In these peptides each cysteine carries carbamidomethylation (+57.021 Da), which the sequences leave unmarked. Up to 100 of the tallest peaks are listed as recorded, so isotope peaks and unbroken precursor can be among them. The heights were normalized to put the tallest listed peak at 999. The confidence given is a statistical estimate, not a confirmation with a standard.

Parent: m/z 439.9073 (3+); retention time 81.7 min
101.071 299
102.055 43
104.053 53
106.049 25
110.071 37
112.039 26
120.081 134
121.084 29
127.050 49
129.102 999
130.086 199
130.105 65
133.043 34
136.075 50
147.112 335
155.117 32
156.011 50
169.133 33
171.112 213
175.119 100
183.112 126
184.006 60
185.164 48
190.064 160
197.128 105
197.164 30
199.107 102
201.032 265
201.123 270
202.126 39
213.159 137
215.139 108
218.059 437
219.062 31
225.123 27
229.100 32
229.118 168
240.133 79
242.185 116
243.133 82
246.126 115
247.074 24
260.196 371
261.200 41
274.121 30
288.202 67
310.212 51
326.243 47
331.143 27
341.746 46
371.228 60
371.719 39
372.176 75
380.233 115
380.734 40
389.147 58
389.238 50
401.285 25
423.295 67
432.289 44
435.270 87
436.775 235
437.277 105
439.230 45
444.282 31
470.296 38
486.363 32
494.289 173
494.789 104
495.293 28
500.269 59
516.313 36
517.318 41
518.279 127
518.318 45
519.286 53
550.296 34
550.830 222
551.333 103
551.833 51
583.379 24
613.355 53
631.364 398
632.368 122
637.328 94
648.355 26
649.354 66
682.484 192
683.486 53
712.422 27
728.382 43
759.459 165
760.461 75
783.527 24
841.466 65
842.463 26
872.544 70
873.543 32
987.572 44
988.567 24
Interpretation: GCLDLKLEELK
Est. probability: 0.99
Explained intensity: 56%; Bond coverage: 9 of 10; From protein: Deoxynucleotidyltransferase terminal-interacting protein 1 (DNTTIP1, Q9H147); Precursor neutral mass: 1316.700 Da; Residues the ladder does not order: G1-C2
Interpreted peaks:
- y1, 147.112
- y2, 260.196
- y3, 389.238
- y4, 518.279
- y5, 631.364
- y6, 759.459
- y6++, 380.233
- y7, 872.544
- y7++, 436.775
- y8, 987.572
- y8++, 494.289
- y9++, 550.830
- b2, 218.059
- b3, 331.143
- y1-H2O, 129.102
- y1-NH3, 130.086
- y2-H2O, 242.185
- y3-H2O, 371.228
- y4-H2O, 500.269
- y5-H2O, 613.355
- y6-NH3++, 371.719
- a2, 190.064
- LEE internal, 372.176
- CLD internal, 389.147
- LDLK internal, 470.296
- immonium E, 102.055
- immonium C(cam), 133.043
- y1-H2O 13C, 130.105
- b2 13C, 219.062
- y2 13C, 261.200
- y6++ 13C, 380.734
- y7++ 13C, 437.277
- y8++ 13C, 494.789
- y8++ 13C2, 495.293
- y4 13C, 519.286
- y9++ 13C, 551.333
- y9++ 13C2, 551.833
- y5 13C, 632.368
- y6 13C, 760.461
- y7 13C, 873.543
- y8 13C, 988.567

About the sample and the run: Biological source: Homo sapiens. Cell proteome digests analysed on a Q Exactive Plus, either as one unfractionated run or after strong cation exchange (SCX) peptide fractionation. Conditions of this sample: method: strong cation exchange fractionation; extract: strong cation exchange peptide fraction; fraction: SCX fraction 5. The digest was prepared with trypsin. Acquired with HCD fragmentation.